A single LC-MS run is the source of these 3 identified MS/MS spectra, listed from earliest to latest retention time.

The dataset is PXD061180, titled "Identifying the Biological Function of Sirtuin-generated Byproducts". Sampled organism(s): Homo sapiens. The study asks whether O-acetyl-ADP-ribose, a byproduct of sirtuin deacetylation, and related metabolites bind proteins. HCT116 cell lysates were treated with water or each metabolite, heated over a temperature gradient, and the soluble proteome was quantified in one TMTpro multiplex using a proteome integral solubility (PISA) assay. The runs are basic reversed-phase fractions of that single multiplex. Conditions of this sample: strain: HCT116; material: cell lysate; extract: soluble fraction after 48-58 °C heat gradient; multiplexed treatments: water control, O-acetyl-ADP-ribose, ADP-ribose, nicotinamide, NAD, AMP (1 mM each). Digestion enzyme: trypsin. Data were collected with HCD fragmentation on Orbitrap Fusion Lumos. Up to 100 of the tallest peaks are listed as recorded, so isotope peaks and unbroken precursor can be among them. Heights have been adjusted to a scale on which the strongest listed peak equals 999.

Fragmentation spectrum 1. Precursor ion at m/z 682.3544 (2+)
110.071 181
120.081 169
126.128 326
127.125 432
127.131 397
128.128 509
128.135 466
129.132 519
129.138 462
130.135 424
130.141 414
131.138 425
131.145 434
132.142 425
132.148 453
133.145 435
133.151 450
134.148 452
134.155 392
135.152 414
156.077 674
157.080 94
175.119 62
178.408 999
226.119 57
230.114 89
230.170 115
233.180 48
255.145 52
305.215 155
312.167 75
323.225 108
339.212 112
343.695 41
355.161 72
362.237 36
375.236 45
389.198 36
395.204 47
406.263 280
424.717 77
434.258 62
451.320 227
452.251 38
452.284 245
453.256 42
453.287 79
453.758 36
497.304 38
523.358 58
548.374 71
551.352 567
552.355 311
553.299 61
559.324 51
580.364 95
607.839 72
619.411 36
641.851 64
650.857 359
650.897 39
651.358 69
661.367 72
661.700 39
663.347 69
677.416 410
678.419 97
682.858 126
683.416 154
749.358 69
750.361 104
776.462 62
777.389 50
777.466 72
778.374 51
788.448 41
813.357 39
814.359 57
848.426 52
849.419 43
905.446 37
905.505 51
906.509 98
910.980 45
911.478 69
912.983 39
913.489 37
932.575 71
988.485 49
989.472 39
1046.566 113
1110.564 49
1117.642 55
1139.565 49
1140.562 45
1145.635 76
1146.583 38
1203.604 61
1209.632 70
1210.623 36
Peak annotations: 110.071 -> H immonium, 120.081 -> F immonium, 126.128 -> reporter, 127.125 -> reporter, 127.131 -> reporter, 128.128 -> reporter, 128.135 -> reporter, 129.132 -> reporter, 129.138 -> reporter, 130.135 -> reporter, 130.141 -> reporter, 131.138 -> reporter, 131.145 -> reporter, 132.142 -> reporter, 132.148 -> reporter, 133.145 -> reporter, 133.151 -> reporter, 134.148 -> reporter, 134.155 -> reporter, 135.152 -> reporter, 156.077 -> y1, 157.080 -> y1 isotope, 255.145 -> y2, 305.215 -> whole tag, 312.167 -> y3, 355.161 -> int. PQE, 395.204 -> y4-CH4SO, 452.284 -> b1, 453.287 -> b1 isotope, 523.358 -> a2, 551.352 -> b2, 552.355 -> b2 isotope, 749.358 -> y7-CH4SO, 776.462 -> b4, 813.357 -> y7, 848.426 -> y8-CH4SO, 905.505 -> b5
ID: [+304.2071]-FVPQEM[+15.9949]GVH
Conf.: 0.99
Precursor error: +1.2 ppm

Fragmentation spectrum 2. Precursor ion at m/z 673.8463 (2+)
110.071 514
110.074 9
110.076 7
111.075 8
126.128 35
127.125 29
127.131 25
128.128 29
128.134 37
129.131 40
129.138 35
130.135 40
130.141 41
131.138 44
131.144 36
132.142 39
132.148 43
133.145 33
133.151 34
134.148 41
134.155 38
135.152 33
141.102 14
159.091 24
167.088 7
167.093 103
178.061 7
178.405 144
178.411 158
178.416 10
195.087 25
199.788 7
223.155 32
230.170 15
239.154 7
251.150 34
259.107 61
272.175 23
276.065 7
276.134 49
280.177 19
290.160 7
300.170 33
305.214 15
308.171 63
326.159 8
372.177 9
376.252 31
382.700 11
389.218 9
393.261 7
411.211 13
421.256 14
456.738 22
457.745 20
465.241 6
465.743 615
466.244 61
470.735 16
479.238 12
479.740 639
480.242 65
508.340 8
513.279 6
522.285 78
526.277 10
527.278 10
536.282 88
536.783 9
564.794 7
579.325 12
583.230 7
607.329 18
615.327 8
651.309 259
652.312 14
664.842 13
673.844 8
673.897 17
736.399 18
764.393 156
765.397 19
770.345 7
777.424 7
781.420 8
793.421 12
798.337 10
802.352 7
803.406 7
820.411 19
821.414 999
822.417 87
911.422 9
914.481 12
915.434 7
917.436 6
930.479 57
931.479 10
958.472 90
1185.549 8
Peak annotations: 110.071 -> H immonium, 111.075 -> H immonium isotope, 126.128 -> reporter, 127.125 -> reporter, 127.131 -> reporter, 128.128 -> reporter, 128.134 -> reporter, 129.131 -> reporter, 129.138 -> reporter, 130.135 -> reporter, 130.141 -> reporter, 131.138 -> reporter, 131.144 -> reporter, 132.142 -> reporter, 132.148 -> reporter, 133.145 -> reporter, 133.151 -> reporter, 134.148 -> reporter, 134.155 -> reporter, 135.152 -> reporter, 159.091 -> W immonium, 167.093 -> int. GH-CO, 195.087 -> int. GH, 223.155 -> int. HI-CO, 251.150 -> int. HI, 272.175 -> int. IW-CO, 276.065 -> int. C[+57.0215]D, 276.134 -> y2, 300.170 -> int. IW, 305.214 -> whole tag, 308.171 -> int. LGH, 376.252 -> b1, 389.218 -> y3, 421.256 -> int. LGHI, 470.735 -> b6-H2O++, 479.740 -> b6++, 480.242 -> b6++ isotope, 526.277 -> y4, 527.278 -> b7-H2O++, 536.282 -> b2, 651.309 -> b3, 652.312 -> b3 isotope, 664.842 -> parent-H2O++, 673.844 -> parent++, 736.399 -> a4, 764.393 -> b4, 765.397 -> b4 isotope, 793.421 -> a5, 803.406 -> b5-H2O, 821.414 -> b5, 822.417 -> b5 isotope, 930.479 -> a6, 931.479 -> a6 isotope, 958.472 -> b6
ID: [+304.2071]-AC[+57.0215]DLGHIWA
Conf.: 0.99
Precursor error: +0.5 ppm

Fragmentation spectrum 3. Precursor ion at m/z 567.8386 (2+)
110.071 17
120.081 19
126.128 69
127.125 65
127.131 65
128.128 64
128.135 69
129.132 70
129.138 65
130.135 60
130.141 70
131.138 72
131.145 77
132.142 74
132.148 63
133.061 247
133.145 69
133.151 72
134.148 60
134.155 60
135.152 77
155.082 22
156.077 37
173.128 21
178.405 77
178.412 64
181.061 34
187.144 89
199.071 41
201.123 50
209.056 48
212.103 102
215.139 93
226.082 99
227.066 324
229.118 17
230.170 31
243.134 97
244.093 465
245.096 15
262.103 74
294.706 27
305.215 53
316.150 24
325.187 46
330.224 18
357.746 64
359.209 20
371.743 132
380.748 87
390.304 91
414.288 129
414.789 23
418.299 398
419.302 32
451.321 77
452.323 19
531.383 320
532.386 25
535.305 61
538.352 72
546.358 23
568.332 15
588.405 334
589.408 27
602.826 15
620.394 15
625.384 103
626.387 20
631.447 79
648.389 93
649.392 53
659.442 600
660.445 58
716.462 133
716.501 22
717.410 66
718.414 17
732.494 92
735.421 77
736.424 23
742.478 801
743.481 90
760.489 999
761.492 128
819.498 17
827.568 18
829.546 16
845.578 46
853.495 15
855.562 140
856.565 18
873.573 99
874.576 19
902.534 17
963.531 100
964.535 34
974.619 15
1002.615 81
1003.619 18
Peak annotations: 126.128 -> reporter, 127.125 -> reporter, 127.131 -> reporter, 128.128 -> reporter, 128.135 -> reporter, 129.132 -> reporter, 129.138 -> reporter, 130.135 -> reporter, 130.141 -> reporter, 131.138 -> reporter, 131.145 -> reporter, 132.142 -> reporter, 132.148 -> reporter, 133.145 -> reporter, 133.151 -> reporter, 134.148 -> reporter, 134.155 -> reporter, 135.152 -> reporter, 187.144 -> int. TI-CO, 215.139 -> int. TI, 243.134 -> int. IE, 244.093 -> y2-H2O, 245.096 -> y2-H2O isotope, 262.103 -> y2, 305.215 -> whole tag, 390.304 -> a1, 418.299 -> b1, 419.302 -> b1 isotope, 531.383 -> b2, 532.386 -> b2 isotope, 588.405 -> b3, 589.408 -> b3 isotope, 631.447 -> a4, 659.442 -> b4, 660.445 -> b4 isotope, 732.494 -> a5, 742.478 -> b5-H2O, 743.481 -> b5-H2O isotope, 760.489 -> b5, 761.492 -> b5 isotope, 845.578 -> a6, 855.562 -> b6-H2O, 856.565 -> b6-H2O isotope, 873.573 -> b6, 874.576 -> b6 isotope, 974.619 -> a7, 1002.615 -> b7, 1003.619 -> b7 isotope
ID: [+304.2071]-ILGATIEN
Conf.: 0.98
Precursor error: +0.9 ppm